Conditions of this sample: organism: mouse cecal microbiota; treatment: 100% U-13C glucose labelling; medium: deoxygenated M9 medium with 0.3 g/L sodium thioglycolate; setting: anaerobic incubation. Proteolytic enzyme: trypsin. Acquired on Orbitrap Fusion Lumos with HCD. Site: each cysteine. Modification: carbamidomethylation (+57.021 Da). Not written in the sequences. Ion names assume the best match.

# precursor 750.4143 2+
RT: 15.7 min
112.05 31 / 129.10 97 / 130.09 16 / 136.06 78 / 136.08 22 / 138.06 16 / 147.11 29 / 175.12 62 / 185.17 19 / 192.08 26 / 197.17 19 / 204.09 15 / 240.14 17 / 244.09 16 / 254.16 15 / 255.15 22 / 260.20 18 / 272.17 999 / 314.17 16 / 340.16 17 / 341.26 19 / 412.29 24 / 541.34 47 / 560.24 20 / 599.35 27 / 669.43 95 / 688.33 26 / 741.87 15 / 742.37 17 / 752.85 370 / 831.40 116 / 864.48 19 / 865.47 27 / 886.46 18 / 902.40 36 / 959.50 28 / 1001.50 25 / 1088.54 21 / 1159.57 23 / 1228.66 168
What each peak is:
ion	m/z
y1	175.12
y2	272.17
y7	831.40
y8	959.50
y9	1088.54
y10	1159.57
b3	341.26
b4	412.29
b5	541.34
b6	669.43
b11	1228.66
y2-H2O	254.16
y2-NH3	255.15
internal LAE	314.17
internal PAEFD	560.24
Top hit: KVLAEKPAEFDPR (confident, 99%)
PTMs: none | Elemental formula: C68H110N18O20 | Calculated mass: 1498.8144 Da | Precursor error: -0.2 ppm | Backbone bonds with an ion: 6 of 12 | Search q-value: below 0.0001 | Order taken from the database: K1-L3, P7-D11